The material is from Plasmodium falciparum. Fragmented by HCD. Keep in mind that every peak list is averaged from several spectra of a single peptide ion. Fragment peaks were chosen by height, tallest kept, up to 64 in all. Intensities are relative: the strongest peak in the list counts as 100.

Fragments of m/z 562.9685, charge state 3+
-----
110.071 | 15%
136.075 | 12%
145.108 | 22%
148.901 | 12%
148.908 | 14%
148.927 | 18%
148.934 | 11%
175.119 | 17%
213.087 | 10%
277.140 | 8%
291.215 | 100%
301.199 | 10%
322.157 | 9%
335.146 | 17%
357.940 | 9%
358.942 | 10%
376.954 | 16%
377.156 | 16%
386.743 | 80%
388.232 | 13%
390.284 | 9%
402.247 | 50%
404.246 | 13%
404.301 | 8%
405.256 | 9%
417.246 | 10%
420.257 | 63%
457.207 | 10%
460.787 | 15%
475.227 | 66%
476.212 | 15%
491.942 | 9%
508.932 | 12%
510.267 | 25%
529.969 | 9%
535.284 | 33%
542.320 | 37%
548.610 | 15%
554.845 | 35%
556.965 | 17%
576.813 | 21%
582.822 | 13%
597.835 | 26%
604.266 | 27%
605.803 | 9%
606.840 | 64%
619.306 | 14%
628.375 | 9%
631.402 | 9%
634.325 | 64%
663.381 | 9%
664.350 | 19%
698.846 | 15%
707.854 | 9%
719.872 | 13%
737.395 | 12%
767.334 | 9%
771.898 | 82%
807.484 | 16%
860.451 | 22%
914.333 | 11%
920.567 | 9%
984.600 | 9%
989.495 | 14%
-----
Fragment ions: 291.22 [y1+]; 475.23 [b3+]; 634.33 [b8++]; 606.84 [y7++]; 420.26 [y2+]; 402.25 [y2-H2O+]; 542.32 [y6++]; 535.28 [y3+]; 604.27 [b4+]; 597.84 [y7-H2O++]; 145.11 [whole tag]; 576.81 [b7++]; 664.35 [y8++]; 556.97 [precursor-H2O+++]; 807.48 [y4+]; 460.79 [y5++]; 698.85 [b9++]; 404.25 [y4++]; 719.87 [y9-NH3++]; 388.23 [int. K(itraq4)D]; 136.08 [imm. Y]; 920.57 [y5+]; 767.33 [b5+]
Ranking:
#1 (itraq4)-SQDEYIK(itraq4)DEK(itraq4) (confidence 0.99)
Monoisotopic mass: 1685.8838 Da
Share of listed intensity explained: 52%
Cleavages seen: 8 of 9
Order not shown by the fragments: S1-Q2